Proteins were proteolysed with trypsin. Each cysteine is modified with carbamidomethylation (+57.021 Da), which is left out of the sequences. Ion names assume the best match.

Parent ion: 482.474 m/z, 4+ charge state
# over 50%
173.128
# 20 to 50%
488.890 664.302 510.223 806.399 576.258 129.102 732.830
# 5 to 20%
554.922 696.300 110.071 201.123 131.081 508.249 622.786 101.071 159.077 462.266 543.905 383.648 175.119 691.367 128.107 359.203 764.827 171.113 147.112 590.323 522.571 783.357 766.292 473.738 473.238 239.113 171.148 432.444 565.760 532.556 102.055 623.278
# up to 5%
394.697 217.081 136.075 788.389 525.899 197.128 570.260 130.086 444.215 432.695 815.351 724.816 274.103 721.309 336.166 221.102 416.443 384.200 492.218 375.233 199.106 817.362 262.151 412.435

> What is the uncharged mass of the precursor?
1925.867 Da, found by subtracting 1.00728 from the m/z and multiplying the difference by 4.

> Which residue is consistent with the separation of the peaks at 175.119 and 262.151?
A gap of 87.032 fits serine (S), residue mass 87.032.

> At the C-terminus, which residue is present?
Arginine, i.e. R.

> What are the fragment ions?
175.119 is y1+ +R, 262.151 is y2+ +S, 359.203 is y3+ +P, 444.215 is y7++, 508.249 is y8++ +Q, 565.760 is y9++ +D, 622.786 is y10++ +N, 696.300 is y11++ +M(+15.99), 764.827 is y12++ +H, 510.223 is y12+++, 815.351 is y13++ +T, 543.905 is y13+++, 576.258 is y14+++ +P, 432.444 is y14++++, 201.123 is b2+ +TV, 664.302 is y11-CH4SO++, 732.830 is y12-CH4SO++, 783.357 is y13-CH4SO++, 173.128 is a2+, 171.113 is int. PT-CO, 197.128 is int. VP, 199.106 is int. PT, 221.102 is int. TH-H2O, 239.113 is int. TH, 336.166 is int. PTH, 101.071 is immonium Q, 102.055 is immonium E, 110.071 is immonium H, 432.695 is y14++++ 13C

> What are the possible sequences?
TVPTHM(+15.99)NDQNREEPSR
Est. probability: 0.99
Runners-up: none close